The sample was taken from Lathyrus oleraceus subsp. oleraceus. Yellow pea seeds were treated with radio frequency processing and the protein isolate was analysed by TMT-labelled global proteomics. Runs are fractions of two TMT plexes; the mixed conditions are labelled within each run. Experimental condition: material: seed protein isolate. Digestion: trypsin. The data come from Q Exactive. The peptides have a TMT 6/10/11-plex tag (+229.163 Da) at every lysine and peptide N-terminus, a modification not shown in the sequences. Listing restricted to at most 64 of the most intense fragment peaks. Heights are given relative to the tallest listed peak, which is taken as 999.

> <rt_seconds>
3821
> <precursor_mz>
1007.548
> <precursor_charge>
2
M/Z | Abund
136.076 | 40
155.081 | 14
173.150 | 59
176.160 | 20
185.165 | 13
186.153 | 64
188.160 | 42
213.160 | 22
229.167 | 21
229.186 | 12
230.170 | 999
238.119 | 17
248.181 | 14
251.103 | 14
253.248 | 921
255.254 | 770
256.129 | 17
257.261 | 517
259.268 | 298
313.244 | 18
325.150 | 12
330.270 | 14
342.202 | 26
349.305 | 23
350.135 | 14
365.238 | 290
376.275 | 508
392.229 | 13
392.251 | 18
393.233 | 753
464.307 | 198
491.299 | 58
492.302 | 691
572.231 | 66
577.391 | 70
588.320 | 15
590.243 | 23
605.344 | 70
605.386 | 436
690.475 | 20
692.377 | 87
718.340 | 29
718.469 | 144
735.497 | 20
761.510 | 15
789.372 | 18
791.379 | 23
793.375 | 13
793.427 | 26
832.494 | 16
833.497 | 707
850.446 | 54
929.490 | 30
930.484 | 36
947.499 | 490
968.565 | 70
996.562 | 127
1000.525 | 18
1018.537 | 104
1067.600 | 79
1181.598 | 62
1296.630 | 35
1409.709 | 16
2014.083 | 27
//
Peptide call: YVLLDYAPGTSNDK (99%)
PTMs: only the fixed ones
Formula: C86[13C]8H146N18[15N]2O28
Calculated mass: 2013.0825 Da
Bond coverage: 13 of 13
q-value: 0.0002
Neutral mass: 2013.081 Da
Residues the ladder does not order: none
Fragment matches: y1 376.275 | y2 491.299 | y3 605.344 | y4 692.377 | y5 793.427 | y6 850.446 | y7 947.499 | y8 1018.537 | y9 1181.598 | y10 1296.630 | y11 1409.709 | b1 393.233 | b2 492.302 | b3 605.386 | b4 718.469 | b5 833.497 | b6 996.562 | b7 1067.600 | y3-NH3 588.320 | y7-H2O 929.490 | y8-H2O 1000.525 | a1 365.238 | a2 464.307 | a3 577.391 | a4 690.475 | a6 968.565 | prec 2014.083 | PG internal 155.081 | VL-CO internal 185.165 | VL internal 213.160 | PGT-H2O internal 238.119 | PGT internal 256.129 | LLD internal 342.202 | DYA internal 350.135 | PGTSND internal 572.231 | immonium Y 136.076 | intact tag 230.170